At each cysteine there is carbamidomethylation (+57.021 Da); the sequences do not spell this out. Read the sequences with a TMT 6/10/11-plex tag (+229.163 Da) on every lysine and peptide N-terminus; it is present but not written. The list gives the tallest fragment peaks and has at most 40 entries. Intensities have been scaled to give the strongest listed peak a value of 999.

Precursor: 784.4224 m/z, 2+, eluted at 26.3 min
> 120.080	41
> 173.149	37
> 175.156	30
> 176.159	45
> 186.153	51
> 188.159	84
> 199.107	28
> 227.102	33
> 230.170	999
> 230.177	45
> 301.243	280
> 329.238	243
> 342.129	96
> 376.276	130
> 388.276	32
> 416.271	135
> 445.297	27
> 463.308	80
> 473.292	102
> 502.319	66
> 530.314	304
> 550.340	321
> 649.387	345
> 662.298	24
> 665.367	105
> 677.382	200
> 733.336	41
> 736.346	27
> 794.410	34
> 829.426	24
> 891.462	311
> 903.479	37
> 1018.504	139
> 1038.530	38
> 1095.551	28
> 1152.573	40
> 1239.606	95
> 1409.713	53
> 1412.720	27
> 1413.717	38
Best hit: VSGGFPEDSSK (0.99)
Modified residues: only the fixed ones | Formula: C63[13C]8H112N14[15N]2O23 | Explained intensity: 89% | Neutral mass: 1566.830 Da | Order not shown by the fragments: none
Explained peaks: [(376.276, "y1"), (463.308, "y2"), (550.340, "y3"), (665.367, "y4"), (794.410, "y5"), (891.462, "y6"), (1038.530, "y7"), (1095.551, "y8"), (1152.573, "y9"), (1239.606, "y10"), (329.238, "b1"), (416.271, "b2"), (473.292, "b3"), (530.314, "b4"), (677.382, "b5"), (903.479, "b7"), (1018.504, "b8"), (301.243, "a1"), (388.276, "a2"), (445.297, "a3"), (502.319, "a4"), (649.387, "a5"), (199.107, "internal PE-CO"), (227.102, "internal PE"), (342.129, "internal PED"), (120.080, "imm(F)"), (230.170, "whole tag")]

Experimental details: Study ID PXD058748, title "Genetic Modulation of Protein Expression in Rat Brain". Sample organism: Rattus norvegicus. Protein cleavage by trypsin. Fragmentation was carried out by HCD, with Orbitrap Fusion as the instrument.